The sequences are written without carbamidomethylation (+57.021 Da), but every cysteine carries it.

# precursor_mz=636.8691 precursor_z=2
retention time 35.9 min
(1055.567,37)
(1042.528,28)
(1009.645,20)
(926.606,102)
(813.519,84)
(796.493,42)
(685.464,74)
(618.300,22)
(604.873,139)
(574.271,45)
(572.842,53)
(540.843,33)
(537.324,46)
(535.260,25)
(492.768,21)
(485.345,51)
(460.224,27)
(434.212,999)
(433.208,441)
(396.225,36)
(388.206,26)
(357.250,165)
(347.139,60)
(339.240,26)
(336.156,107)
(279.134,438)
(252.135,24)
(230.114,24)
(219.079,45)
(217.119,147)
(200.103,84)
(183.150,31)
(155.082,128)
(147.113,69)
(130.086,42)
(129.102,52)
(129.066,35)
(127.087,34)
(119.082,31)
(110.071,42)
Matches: {"GAAM[+15.9949]LQSLKPIK": 0.99}
Modified residues: oxidation on M4 | Calculated mass: 1271.7271 Da | Mass error: -2.7 ppm | Share of listed intensity explained: 31% | Bonds covered: 8 of 11 | Protein: BnaAnng05720D protein (BnaAnng05720D, A0A078HPD4) | Protein positions: 35-46 | Taxon: Brassica napus
Explained peaks:
b2: 129.066
y1-H2O: 129.102
y1-NH3: 130.086
y1: 147.113
b3: 200.103
y3-H2O: 339.240
b4: 347.139
y3: 357.250
b5-CH4SO: 396.225
b5: 460.224
y4: 485.345
y9(2+): 537.324
y10-CH4SO(2+): 540.843
y10(2+): 572.842
p-CH4SO(2+): 604.873
y6: 685.464
y7-NH3: 796.493
y7: 813.519
y8: 926.606
y9-CH4SO: 1009.645

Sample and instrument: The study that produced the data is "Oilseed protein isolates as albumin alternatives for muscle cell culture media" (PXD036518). Sample details: organism: Brassica napus; material: rapeseed protein isolate; extract: alkaline extraction, acid precipitation, soluble at pH 7.2, ultrafiltration 3 kDa. The proteins were cleaved with trypsin. Acquisition details: instrument Orbitrap Exploris 480, fragmentation HCD.